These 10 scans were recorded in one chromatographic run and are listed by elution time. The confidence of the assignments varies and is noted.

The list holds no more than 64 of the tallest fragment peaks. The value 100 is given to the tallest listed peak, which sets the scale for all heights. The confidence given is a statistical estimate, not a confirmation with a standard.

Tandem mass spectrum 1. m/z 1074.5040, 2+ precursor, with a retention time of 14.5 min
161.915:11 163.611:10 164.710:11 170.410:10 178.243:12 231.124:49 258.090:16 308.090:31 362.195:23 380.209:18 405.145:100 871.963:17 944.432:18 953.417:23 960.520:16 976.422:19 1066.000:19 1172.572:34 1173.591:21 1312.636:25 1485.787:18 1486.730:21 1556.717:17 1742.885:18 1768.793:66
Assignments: y11 (1312.636); y13 (1556.717); y15 (1768.793); y16^2 (953.417); b3 (380.209); y16-H2O^2 (944.432); b3-H2O (362.195); parent-NH3^2 (1066.000)
Candidates: {"NKHPDEDAVESEEHEVKR": "60%"}

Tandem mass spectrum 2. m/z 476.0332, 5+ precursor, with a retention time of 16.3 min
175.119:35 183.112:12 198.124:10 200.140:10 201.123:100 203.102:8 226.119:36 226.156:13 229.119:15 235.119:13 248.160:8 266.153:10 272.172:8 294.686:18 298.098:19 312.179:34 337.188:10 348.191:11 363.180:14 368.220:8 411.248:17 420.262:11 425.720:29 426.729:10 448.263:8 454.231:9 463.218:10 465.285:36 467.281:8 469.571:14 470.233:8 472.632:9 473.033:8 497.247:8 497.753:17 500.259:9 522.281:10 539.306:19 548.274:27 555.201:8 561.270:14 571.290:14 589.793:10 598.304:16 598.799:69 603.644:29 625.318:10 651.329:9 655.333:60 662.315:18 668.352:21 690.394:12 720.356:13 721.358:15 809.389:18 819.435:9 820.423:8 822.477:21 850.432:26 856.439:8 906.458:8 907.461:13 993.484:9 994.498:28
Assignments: y1 (175.119); y2 (312.179); y3 (411.248); y4 (539.306); y5 (668.352); b2 (298.098); b4 (555.201); y4-NH3 (522.281); y5-NH3 (651.329); parent-NH3^5 (472.632)
Candidates: {"C(+57.02)HQETPKEDKEVNLEQVHR": "90%"}
Looks chimeric with: DLTTSSVEKDSGGK/3 at m/z 475.24, with b2 (229.119); y4 (348.191); y5 (463.218); y7 (720.356); y9 (906.458); y10 (993.484)

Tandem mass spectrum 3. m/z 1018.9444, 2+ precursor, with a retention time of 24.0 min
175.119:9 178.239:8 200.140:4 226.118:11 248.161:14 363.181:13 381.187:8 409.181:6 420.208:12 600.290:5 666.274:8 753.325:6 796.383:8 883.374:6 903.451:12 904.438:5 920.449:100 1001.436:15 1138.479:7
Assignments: y2 (248.161); y3 (363.181); y4 (420.208); y6 (666.274); y9 (1001.436); y10 (1138.479); y15^2 (883.374); b4 (409.181); b7-H2O (753.325); a4 (381.187)
Candidates: {"EAAHSFQQHSTFMDGDTK": "90%"}

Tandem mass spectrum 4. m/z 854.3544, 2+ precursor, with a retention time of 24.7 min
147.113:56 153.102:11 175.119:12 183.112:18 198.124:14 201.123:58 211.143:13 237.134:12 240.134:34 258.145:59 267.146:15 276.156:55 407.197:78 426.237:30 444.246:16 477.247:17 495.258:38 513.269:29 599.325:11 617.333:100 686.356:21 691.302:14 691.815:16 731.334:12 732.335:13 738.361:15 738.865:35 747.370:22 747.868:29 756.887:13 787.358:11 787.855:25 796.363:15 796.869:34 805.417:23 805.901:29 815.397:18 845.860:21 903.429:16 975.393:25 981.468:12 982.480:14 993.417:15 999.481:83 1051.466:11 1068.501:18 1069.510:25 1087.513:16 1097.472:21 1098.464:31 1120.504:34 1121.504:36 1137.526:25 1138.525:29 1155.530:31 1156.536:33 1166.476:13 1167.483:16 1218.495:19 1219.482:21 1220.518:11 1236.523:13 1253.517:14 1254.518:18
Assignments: y1 (147.113); y2 (276.156); y3 (407.197); y5 (617.333); b4 (444.246); y2-H2O (258.145); y5-H2O (599.325); y6-H3PO4 (686.356); y7-H3PO4 (815.397); y9-H3PO4 (999.481); y10-H3PO4 (1166.476); y11-H3PO4 (1253.517); y12-H3PO4^2 (691.302); b4-H2O (426.237); b5-H3PO4 (513.269); a2 (201.123); int(PL) (211.143); y10-H3PO4 iso1 (1167.483); y11-H3PO4 iso1 (1254.518)
Candidates: {"EVKSS(+79.97)PSES(+79.97)PLMEK": "95%"}

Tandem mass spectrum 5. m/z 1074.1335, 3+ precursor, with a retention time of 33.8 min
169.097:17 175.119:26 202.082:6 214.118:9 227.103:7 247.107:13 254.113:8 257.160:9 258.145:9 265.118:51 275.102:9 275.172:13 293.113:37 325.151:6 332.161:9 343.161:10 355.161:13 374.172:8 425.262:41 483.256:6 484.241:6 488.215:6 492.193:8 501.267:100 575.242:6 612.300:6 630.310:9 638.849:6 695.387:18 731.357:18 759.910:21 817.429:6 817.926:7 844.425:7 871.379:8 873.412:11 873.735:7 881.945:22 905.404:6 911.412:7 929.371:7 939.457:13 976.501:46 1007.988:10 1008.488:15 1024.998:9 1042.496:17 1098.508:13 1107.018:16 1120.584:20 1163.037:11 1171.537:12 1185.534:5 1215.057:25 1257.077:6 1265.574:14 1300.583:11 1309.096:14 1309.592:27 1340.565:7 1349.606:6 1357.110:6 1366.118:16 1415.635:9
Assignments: y1 (175.119); y3 (425.262); y9 (1120.584); y10^2 (638.849); y11^2 (695.387); y12^2 (759.910); y13^2 (817.429); y14^2 (881.945); y15^2 (939.457); y16^2 (1007.988); b2 (293.113); y17-H3PO4^2 (1042.496); y18-H3PO4^2 (1107.018); y19-H3PO4^2 (1171.537); y20-H3PO4^2 (1215.057); y21-H3PO4^2 (1265.574); y22-H3PO4^2 (1309.096); y23-H3PO4^2 (1366.118); b2-H2O (275.102); b3-H2O (374.172); b4-H2O (488.215); b5-H2O (575.242); a2 (265.118); int(NS) (202.082); int(VN) (214.118); y13^2 iso1 (817.926); y16^2 iso1 (1008.488); y22-H3PO4^2 iso1 (1309.592)
Candidates: {"EYVNSTSEES(+79.97)HDEDEIRPVQQQDLHR": "99%"}

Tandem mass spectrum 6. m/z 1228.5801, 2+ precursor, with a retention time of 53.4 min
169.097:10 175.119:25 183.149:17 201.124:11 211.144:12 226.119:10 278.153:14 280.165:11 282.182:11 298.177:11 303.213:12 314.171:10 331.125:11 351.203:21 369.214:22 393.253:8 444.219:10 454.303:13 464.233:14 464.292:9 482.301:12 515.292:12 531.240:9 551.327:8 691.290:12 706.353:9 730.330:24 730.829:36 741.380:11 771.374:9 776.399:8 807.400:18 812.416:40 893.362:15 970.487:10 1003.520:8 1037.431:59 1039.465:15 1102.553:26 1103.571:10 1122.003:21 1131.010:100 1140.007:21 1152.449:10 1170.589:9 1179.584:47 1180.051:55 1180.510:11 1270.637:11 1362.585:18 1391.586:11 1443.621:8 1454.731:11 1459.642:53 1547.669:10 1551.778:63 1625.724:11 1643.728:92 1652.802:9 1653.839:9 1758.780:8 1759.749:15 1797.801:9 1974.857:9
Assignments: y1 (175.119); y9 (1102.553); y11 (1270.637); y13 (1454.731); y14 (1551.778); y14^2 (776.399); y15 (1652.802); y18^2 (1003.520); b7-H3PO4 (706.353); b8-H3PO4 (807.400); parent-H3PO4^2 (1179.584)
Candidates: {"GPES(+79.97)PQKTPPSPAPPSFEEQLR": "80%", "GPESPQKT(+79.97)PPSPAPPSFEEQLR": "5%"}

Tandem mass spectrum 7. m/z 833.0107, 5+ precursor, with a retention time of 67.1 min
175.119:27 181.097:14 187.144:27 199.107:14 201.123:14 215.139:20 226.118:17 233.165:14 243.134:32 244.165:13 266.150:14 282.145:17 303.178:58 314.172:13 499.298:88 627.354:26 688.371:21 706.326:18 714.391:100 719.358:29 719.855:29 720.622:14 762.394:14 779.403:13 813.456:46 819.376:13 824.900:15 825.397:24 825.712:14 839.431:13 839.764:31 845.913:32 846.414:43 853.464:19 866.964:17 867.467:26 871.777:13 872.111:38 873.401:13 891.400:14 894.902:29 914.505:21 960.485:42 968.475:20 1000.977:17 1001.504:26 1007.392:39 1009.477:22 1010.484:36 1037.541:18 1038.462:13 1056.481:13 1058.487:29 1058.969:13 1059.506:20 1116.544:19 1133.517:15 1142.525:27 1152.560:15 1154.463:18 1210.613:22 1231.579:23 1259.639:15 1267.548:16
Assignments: y1 (175.119); y2 (303.178); y9 (968.475); y13^2 (719.358); y16^2 (894.902); y19^2 (1058.487); b2 (243.134); b3 (314.172); b8 (779.403); y16-H3PO4^2 (845.913); y19-H3PO4^2 (1009.477); a2 (215.139); int(APP) (266.150); int(PPS) (282.145); y13^2 iso1 (719.855); y16-H3PO4^2 iso1 (846.414)
Candidates: {"LEAPPSPSLGSGLGSKPLPPYPTEPSS(+79.97)PERSPPSPATDQR": "40%", "LEAPPSPSLGSGLGSKPLPPYPTEPS(+79.97)SPERSPPSPATDQR": "15%"}

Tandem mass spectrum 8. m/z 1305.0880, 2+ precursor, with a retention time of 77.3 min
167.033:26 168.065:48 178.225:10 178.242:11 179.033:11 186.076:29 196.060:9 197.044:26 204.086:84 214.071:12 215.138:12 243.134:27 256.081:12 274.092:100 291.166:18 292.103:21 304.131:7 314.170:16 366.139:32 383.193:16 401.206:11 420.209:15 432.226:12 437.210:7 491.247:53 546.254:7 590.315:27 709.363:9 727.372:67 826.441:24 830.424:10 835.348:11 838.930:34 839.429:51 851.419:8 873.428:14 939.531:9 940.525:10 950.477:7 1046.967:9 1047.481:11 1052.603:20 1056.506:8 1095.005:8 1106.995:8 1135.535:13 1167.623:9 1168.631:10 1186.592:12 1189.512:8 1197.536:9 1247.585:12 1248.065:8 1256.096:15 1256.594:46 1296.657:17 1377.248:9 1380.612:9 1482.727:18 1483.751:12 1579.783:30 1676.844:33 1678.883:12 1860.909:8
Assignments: y3 (291.166); y4 (420.209); y5 (491.247); y6 (590.315); y7 (727.372); y8 (826.441); y9 (939.531); y10 (1052.603); y11 (1167.623); y12 (1296.657); y14 (1482.727); y15 (1579.783); y16 (1676.844); y16^2 (838.930); b2 (243.134); b3 (314.170); b4 (401.206); y7-H2O (709.363); y16-NH3^2 (830.424); y17-H3PO4^2 (873.428); y18-H3PO4 (1860.909); b4-H2O (383.193); b5-H2O (546.254); b8-H3PO4 (835.348); a2 (215.138); parent-H3PO4^2 (1256.096); y16^2 iso1 (839.429); y11 iso1 (1168.631)
Candidates: {"LEASYSDS(+79.97)PPGEEDLLVHVAEGSK": "95%"}

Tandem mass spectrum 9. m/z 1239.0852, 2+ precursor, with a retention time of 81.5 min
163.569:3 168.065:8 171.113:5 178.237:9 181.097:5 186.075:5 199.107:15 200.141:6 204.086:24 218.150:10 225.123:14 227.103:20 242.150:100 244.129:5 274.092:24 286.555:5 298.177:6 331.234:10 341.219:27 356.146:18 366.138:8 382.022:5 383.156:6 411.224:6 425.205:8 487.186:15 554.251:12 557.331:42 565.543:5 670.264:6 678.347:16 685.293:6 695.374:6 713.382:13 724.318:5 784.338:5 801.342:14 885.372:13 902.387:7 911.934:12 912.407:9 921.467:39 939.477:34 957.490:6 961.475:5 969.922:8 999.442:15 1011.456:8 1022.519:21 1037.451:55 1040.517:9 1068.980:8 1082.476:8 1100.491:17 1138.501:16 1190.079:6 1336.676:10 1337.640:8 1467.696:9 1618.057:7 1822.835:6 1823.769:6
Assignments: y2 (218.150); y3 (331.234); y5 (557.331); y9 (1037.451); y10 (1138.501); y17^2 (969.922); y19^2 (1068.980); b2 (242.150); b3 (341.219); y2-H2O (200.141); y7-H3PO4 (713.382); y9-H3PO4 (939.477); y10-H3PO4 (1040.517); y16-H2O (1823.769); b2-NH3 (225.123); b17-H3PO4 (1822.835); parent-H3PO4^2 (1190.079); int(PT-CO) (171.113); int(PT-H2O) (181.097); int(PT) (199.107); int(PE) (227.103); int(VPT) (298.177); int(PEE) (356.146); int(PELA) (411.224); int(PTPE) (425.205); int(PEEM) (487.186)
Candidates: {"LQVPTPEEMSNLTPESS(+79.97)PELAK": "85%"}

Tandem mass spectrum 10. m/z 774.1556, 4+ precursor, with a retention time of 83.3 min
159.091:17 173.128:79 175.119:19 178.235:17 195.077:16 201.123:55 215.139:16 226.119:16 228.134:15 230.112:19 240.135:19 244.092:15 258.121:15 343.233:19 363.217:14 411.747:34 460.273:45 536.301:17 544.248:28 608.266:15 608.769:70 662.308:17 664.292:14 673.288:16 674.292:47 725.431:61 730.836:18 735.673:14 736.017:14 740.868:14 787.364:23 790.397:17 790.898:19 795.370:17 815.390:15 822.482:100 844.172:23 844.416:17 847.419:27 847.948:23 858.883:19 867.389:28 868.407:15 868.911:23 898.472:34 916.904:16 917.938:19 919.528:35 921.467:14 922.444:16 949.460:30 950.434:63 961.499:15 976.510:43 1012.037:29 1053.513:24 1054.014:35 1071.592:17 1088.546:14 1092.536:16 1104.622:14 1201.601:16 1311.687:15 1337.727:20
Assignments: y1 (175.119); y7 (725.431); y7^2 (363.217); y8 (822.482); y8^2 (411.747); y9 (919.528); y9^2 (460.273); b2 (201.123); b3-H2O (240.135); a2 (173.128)
Candidates: {"LSGINEIPRPFS(+79.97)PPVTSNTSPPPTAPLAR": "25%", "LSGINEIPRPFSPPVTSNTS(+79.97)PPPTAPLAR": "20%", "LSGINEIPRPFSPPVTS(+79.97)NTSPPPTAPLAR": "10%"}

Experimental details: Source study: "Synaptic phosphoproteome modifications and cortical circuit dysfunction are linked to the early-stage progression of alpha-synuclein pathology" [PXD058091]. The sample is from Mus musculus. The sample: strain: C57; material: sensorimotor cortex homogenate; treatment: alpha-synuclein preformed fibrils; time: 3 months post-injection; extract: phosphopeptide enrichment (PolyMAC). Cleaved with trypsin. Which instrument and fragmentation? Orbitrap Fusion Lumos and HCD.